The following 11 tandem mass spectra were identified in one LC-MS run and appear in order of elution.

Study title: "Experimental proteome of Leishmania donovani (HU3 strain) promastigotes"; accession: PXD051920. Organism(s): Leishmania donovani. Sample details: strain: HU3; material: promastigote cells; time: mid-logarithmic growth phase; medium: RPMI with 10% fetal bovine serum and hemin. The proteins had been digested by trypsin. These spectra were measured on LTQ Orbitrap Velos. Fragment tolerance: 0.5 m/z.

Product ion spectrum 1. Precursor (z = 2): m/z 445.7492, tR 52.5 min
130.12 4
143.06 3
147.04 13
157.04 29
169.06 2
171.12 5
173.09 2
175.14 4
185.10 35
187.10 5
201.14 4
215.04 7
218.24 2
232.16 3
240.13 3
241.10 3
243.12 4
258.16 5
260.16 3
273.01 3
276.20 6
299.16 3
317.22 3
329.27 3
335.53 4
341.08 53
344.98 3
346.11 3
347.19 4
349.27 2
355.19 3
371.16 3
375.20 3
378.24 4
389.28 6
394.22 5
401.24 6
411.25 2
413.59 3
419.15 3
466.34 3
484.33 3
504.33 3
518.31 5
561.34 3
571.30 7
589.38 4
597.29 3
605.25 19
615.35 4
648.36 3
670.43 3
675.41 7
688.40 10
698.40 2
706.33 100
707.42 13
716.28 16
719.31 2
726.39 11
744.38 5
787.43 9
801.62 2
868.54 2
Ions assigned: y1 +K = 147.04 | y2 +E = 276.20 | y3 +L = 389.28 | y4 +E = 518.31 | y5 +S = 605.25 | y6 +T = 706.33 | b2 +AL = 185.10 | b6 = 615.35 | b7 +E = 744.38 | y1-NH3 = 130.12 | y6-H2O = 688.40 | b4-H2O = 355.19 | b5-H2O = 484.33 | b6-H2O = 597.29 | b7-H2O = 726.39 | a2 = 157.04 | a7 = 716.28 | y6 isotope = 707.42
What it could be:
1. ALTSELEK (99%)
Mods: none | Elemental formula: C38H67N9O15 | Cleavages seen: 6 of 7 | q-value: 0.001 | Stretches of unproven order: A1-L2

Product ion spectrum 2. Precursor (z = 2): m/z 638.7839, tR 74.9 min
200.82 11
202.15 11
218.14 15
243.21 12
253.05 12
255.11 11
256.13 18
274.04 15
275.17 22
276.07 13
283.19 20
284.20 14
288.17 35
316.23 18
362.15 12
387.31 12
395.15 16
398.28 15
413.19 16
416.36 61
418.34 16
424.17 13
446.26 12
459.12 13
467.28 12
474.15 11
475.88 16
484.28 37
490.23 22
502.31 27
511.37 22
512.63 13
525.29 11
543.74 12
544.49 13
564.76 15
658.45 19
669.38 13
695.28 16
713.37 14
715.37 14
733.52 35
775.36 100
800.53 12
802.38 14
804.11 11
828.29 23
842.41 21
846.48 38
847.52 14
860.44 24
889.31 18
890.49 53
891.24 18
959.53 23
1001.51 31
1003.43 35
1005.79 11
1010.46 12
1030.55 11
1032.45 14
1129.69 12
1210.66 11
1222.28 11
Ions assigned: y6 = 775.36 | y7 +D = 890.49 | b3 +DAS = 274.04 | b4 +L = 387.31 | b5 +D = 502.31 | b3-H2O = 256.13 | b5-H2O = 484.28 | a8 = 860.44 | y8 or b9 = 1003.43
What it could be:
1. DASLDPEC[+57.0215]DVR (90%)
Mods: carbamidomethylation on C8 | Elemental formula: C50H81N15O22S | Cleavages seen: 3 of 10 | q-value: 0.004 | Stretches of unproven order: D1-S3, P6-R11

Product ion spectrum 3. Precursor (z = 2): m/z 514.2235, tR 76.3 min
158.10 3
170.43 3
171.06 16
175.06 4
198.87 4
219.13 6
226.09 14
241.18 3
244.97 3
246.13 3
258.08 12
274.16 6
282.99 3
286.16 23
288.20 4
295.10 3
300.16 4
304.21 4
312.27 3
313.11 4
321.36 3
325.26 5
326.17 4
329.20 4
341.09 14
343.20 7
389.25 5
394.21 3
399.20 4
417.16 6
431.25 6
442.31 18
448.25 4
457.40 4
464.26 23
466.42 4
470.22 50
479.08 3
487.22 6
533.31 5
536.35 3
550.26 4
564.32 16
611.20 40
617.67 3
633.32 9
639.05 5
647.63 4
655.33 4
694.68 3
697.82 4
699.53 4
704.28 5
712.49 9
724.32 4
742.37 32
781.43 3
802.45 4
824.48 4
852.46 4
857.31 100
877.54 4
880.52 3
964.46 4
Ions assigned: y1 +R = 175.06 | y2 +E = 304.21 | y3 +C[+57.0215] = 464.26 | y4 +F = 611.20 | y5 +M = 742.37 | y6 +D = 857.31 | b2 +AV = 171.06 | b3 +D = 286.16 | b4 +M = 417.16 | b5 +F = 564.32 | y1-NH3 = 158.10 | b4-H2O = 399.20 | a3 = 258.08
What it could be:
1. AVDMFC[+57.0215]ER (99%)
Mods: carbamidomethylation on C6 | Elemental formula: C42H66N12O14S2 | Cleavages seen: 6 of 7 | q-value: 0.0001 | From protein: Serine/threonine-protein phosphatase (CGC20_24540, A0A3S5H5F8) | Stretches of unproven order: A1-V2

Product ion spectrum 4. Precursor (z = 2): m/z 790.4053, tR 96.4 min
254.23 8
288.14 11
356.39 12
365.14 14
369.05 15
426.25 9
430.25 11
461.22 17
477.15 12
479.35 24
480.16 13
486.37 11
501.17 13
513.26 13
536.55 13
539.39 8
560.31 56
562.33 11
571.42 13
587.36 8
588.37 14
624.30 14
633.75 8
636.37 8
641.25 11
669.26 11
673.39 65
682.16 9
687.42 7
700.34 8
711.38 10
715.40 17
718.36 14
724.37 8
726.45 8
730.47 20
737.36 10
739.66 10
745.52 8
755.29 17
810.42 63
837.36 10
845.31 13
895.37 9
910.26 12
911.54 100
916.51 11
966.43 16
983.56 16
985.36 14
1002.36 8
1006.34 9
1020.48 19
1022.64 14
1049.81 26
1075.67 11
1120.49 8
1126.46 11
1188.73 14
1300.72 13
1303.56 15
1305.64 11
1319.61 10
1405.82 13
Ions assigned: y4 = 461.22 | y5 +V = 560.31 | y6 +I = 673.39 | y7 +H = 810.42 | y8 +T = 911.54 | y10 +NY = 1188.73 | y11 +D = 1303.56 | b5 = 669.26 | b8 +THI = 1020.48 | b12 = 1405.82 | a5 = 641.25
What it could be:
1. LYDNYTHIVSQAR (99%)
Mods: none | Elemental formula: C70H106N20O22 | Cleavages seen: 8 of 12 | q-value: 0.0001 | Stretches of unproven order: L1-Y2, N4-Y5, S10-A12

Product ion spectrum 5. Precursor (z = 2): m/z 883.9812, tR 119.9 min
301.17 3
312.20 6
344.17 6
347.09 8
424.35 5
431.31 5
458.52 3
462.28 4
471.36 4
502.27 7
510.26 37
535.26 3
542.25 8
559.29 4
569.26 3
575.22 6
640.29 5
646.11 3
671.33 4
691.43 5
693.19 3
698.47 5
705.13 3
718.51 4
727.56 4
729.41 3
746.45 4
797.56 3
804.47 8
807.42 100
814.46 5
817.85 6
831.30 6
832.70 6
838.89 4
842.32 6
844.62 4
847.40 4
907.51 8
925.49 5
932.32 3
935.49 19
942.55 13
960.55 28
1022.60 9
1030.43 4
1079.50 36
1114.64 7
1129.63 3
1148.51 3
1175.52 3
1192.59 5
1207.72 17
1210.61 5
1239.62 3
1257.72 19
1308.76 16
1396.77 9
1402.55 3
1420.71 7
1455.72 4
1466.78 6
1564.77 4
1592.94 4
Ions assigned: y3 +ATR = 347.09 | y4 +Y = 510.26 | y7 +PTV = 807.42 | y8 +Q = 935.49 | y9 +S = 1022.60 | y10 +G = 1079.50 | y11 +Q = 1207.72 | y12 +T = 1308.76 | y13 +F = 1455.72 | b3 +LVV = 312.20 | b9 = 960.55 | b12 +PTV = 1257.72 | b13 +Y = 1420.71 | b15 +AT = 1592.94 | b5-H2O = 542.25 | b6-NH3 = 671.33 | b7-H2O = 727.56 | b8-H2O = 814.46 | b9-H2O = 942.55 | b12-H2O = 1239.62 | a4 = 431.31 | a8 = 804.47
What it could be:
1. LVVFTQGSQPTVYATR (99%)
Mods: none | Elemental formula: C80H127N21O24 | Cleavages seen: 10 of 15 | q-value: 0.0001 | Stretches of unproven order: L1-V3, P10-V12, A14-T15

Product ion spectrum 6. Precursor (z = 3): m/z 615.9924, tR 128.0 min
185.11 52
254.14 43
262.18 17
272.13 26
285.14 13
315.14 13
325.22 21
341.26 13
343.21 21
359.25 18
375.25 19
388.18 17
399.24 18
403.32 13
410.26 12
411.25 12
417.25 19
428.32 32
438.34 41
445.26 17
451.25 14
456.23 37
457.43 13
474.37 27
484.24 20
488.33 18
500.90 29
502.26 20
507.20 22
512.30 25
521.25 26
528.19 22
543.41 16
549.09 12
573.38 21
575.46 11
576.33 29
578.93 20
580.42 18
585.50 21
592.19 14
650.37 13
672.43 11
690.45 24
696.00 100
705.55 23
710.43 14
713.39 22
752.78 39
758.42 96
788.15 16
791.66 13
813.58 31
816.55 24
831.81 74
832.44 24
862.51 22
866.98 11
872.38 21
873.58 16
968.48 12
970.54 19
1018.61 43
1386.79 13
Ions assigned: y4 = 388.18 | y5 +G = 445.26 | y6 +M = 576.33 | y7 +H = 713.39 | y10++ +SSI = 500.90 | y12++ +GV = 578.93 | y14++ +YA = 696.00 | y15++ +I = 752.78 | y16++ +A = 788.15 | y17++ +S = 831.81 | y18++ +A = 866.98 | b2 +LA = 185.11 | b3 +S = 272.13 | b4 +A = 343.21 | b5 +I = 456.23 | b7 +YA = 690.45 | b3-H2O = 254.14 | b4-H2O = 325.22 | b5-H2O = 438.34 | b7-H2O = 672.43 | a5 or y5-NH3 = 428.32
What it could be:
1. LASAIYAGVSSIHMGPGSK (99%)
Mods: none | Elemental formula: C81H132N22O25S | Cleavages seen: 11 of 18 | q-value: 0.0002 | Stretches of unproven order: Y6-A7, G8-V9, S10-I12, P16-K19

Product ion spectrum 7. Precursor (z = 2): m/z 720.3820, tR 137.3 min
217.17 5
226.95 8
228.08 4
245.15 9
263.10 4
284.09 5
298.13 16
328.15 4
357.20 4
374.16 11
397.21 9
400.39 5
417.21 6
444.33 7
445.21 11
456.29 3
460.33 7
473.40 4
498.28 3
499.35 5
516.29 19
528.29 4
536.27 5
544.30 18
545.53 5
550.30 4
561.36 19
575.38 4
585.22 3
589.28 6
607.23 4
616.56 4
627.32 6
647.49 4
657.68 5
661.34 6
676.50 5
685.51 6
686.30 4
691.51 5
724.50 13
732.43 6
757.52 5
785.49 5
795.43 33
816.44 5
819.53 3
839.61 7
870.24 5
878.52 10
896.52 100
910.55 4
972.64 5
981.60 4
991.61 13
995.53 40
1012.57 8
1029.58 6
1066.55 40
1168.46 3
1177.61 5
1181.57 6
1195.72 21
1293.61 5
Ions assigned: y4 = 460.33 | y5 +T = 561.36 | y6 +Y = 724.50 | y7 +A = 795.43 | y8 +T = 896.52 | y9 +V = 995.53 | y9++ = 498.28 | y10 +A = 1066.55 | y11 +E = 1195.72 | b2 +FP = 245.15 | b3 +E = 374.16 | b4 +A = 445.21 | b5 +V = 544.30 | b12 = 1293.61 | y8-H2O = 878.52 | y11-H2O = 1177.61 | b6-H2O = 627.32 | a2 = 217.17 | a4 = 417.21 | a5 = 516.29
What it could be:
1. FPEAVTAYTEAIK (99%)
Mods: none | Elemental formula: C67H102N14O21 | Cleavages seen: 9 of 12 | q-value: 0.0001 | From protein: Stress-induced protein 1 (CGC20_22930, Q4JHN0) | Stretches of unproven order: F1-P2, E10-I12

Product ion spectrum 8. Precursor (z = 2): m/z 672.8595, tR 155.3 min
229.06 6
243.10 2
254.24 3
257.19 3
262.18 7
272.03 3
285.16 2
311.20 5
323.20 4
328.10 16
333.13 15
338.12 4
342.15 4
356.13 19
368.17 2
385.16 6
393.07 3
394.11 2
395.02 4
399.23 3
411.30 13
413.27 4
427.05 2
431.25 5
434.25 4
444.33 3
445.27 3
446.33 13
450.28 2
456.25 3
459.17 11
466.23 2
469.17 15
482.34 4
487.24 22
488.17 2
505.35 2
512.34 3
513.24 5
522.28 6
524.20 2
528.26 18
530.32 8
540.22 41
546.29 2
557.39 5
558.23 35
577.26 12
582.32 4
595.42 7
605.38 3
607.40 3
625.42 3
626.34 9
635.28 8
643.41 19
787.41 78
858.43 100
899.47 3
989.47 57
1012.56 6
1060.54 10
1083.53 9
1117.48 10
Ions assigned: y2 +DK = 262.18 | y3 +A = 333.13 | y4 +L = 446.33 | y5 +M = 577.26 | y7 +IP = 787.41 | y8 +A = 858.43 | y9 +M = 989.47 | y10 +A = 1060.54 | y11 +G = 1117.48 | b4 = 285.16 | b5 +A = 356.13 | b6 +M = 487.24 | b7 +A = 558.23 | b10 +IPM = 899.47 | b11 +L = 1012.56 | b12 +A = 1083.53 | y13-H2O++ = 635.28 | b5-H2O = 338.12 | b6-H2O = 469.17 | b7-H2O = 540.22 | a4 = 257.19 | a5 = 328.10 | a6 = 459.17 | b6 isotope = 488.17
What it could be:
1. GGLGAMAIPMLADK (85%)
2. GGLGAMAPIMLADK (15%)
These differ by one swap of neighbours.
Mods: none | Elemental formula: C58H101N15O17S2 | Cleavages seen: 9 of 13 | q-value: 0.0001 | Stretches of unproven order: G1-L3, I8-P9, D13-K14

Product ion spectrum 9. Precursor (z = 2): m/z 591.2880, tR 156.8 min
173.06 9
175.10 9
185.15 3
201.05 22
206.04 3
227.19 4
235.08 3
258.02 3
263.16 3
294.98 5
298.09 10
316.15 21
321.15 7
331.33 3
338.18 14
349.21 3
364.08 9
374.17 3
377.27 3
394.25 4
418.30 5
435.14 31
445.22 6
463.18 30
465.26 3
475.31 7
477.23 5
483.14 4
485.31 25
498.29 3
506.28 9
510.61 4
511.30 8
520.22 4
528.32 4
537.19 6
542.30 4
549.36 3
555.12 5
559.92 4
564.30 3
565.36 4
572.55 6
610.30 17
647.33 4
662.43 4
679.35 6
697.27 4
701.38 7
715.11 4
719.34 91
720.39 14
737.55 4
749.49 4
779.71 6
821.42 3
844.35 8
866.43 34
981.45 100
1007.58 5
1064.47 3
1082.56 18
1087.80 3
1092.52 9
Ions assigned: y1 +R = 175.10 | y2 +Y = 338.18 | y3 +F = 485.31 | y5 +FS = 719.34 | y6 +F = 866.43 | y7 +D = 981.45 | y8 +T = 1082.56 | b2 +VT = 201.05 | b3 +D = 316.15 | b4 +F = 463.18 | b5 +F = 610.30 | b6 +S = 697.27 | b7 +F = 844.35 | b8 +Y = 1007.58 | y2-NH3 = 321.15 | y5-H2O = 701.38 | y8-H2O = 1064.47 | b3-H2O = 298.09 | b4-H2O = 445.22 | b6-H2O = 679.35 | a2 = 173.06 | y5 isotope = 720.39
What it could be:
1. VTDFFSFYR (99%)
Mods: none | Elemental formula: C58H76N12O15 | Cleavages seen: 8 of 8 | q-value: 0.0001 | Stretches of unproven order: none

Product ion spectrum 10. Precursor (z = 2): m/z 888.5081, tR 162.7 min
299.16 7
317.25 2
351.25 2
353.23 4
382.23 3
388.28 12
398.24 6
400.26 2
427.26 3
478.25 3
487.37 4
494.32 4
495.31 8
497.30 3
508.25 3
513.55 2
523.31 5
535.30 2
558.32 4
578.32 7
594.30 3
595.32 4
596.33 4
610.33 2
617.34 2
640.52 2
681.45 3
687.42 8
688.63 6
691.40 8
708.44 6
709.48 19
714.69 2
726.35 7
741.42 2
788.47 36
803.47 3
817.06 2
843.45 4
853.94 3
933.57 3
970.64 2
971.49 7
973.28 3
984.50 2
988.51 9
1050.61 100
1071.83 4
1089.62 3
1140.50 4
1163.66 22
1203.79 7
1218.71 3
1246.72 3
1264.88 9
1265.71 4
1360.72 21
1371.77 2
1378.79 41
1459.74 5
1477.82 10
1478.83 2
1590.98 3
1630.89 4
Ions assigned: y3 +GIK = 317.25 | y4 +A = 388.28 | y5 +V = 487.37 | y6 +A = 558.32 | y7 +E = 687.42 | y8 +T = 788.47 | y10 +YV = 1050.61 | y11 +L = 1163.66 | y12 +T = 1264.88 | y13 +N = 1378.79 | y14 +V = 1477.82 | y15 +L = 1590.98 | b4 = 398.24 | b7 +NTL = 726.35 | b9 +YV = 988.51 | b10 +T = 1089.62 | b11 +E = 1218.71 | b14 +AVA = 1459.74 | y12-H2O = 1246.72 | b5-H2O = 494.32 | b5-NH3 = 495.31 | b6-H2O = 595.32 | b6-NH3 = 596.33 | b7-H2O = 708.44 | b7-NH3 = 709.48 | b9-H2O = 970.64 | b9-NH3 = 971.49 | b13-NH3 = 1371.77 | y13-H2O or a13 = 1360.72 | y12 isotope = 1265.71 | y14 isotope = 1478.83
What it could be:
1. GQLVNTLYVTEAVAGIK (99%)
Mods: none | Elemental formula: C80H134N20O25 | Cleavages seen: 12 of 16 | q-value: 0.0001 | From protein: Succinate--CoA ligase [ADP-forming] subunit beta, mitochondrial (CGC20_28430, A0A3S7XB31) | Stretches of unproven order: G1-Q2, Y8-V9, G15-K17

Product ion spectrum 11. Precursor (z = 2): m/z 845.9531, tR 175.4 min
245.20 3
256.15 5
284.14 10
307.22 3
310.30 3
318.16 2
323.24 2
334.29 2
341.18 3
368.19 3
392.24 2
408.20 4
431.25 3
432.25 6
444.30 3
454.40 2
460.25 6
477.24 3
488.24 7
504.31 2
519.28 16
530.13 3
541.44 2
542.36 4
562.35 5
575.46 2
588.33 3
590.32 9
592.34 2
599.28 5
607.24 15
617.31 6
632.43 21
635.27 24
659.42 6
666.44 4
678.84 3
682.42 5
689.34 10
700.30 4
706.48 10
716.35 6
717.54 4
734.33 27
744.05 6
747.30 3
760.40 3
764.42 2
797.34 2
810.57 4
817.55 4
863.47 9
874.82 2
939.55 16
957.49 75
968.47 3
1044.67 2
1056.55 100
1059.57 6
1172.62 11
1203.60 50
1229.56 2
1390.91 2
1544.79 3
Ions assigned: y5 = 519.28 | y6 +I = 632.43 | y9 +EPV = 957.49 | y10 +V = 1056.55 | y11 +F = 1203.60 | y13++ +PW = 744.05 | b4 = 488.24 | b5 +F = 635.27 | b6 +V = 734.33 | b7 +E = 863.47 | b9 +PV = 1059.57 | b10 +I = 1172.62 | b11 +G = 1229.56 | b14 +SID = 1544.79 | y2-NH3 = 245.20 | y4-H2O = 444.30 | y8-H2O = 810.57 | y9-H2O = 939.55 | b3-H2O = 284.14 | b5-H2O = 617.31 | b6-H2O = 716.35 | a4 = 460.25 | a5 = 607.24 | a6 = 706.48 | b6-H2O isotope = 717.54
What it could be:
1. FGPWFVEPVIGSIDK (99%)
Mods: none | Elemental formula: C83H119N17O21 | Cleavages seen: 9 of 14 | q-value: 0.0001 | From protein: Proteasome subunit beta (CGC20_14015, A0A3S7X127) | Stretches of unproven order: F1-G2, P3-W4, P8-V9, S12-D14